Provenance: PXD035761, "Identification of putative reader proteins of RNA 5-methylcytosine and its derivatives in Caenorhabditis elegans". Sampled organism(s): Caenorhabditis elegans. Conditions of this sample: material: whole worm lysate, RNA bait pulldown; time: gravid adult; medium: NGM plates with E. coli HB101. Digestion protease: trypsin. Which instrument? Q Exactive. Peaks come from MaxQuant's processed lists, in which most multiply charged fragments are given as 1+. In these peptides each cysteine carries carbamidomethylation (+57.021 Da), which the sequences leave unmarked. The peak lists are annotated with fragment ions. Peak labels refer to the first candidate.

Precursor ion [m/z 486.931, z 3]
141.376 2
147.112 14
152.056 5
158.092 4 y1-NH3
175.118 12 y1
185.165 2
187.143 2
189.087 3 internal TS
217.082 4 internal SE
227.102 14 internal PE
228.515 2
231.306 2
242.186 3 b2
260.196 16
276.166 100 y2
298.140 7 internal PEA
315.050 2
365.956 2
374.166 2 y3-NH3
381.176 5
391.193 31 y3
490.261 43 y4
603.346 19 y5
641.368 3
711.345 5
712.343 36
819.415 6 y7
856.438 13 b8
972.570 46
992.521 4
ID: LKPEATSELVDTR, 99%
Modifications: none | Molecular formula: C62H107N17O23 | Calculated monoisotopic mass: 1457.7726 Da | Intensity explained: 64% | Measured neutral mass: 1457.771 Da | Stretches of unproven order: L1-K2, P3-T6, S7-E8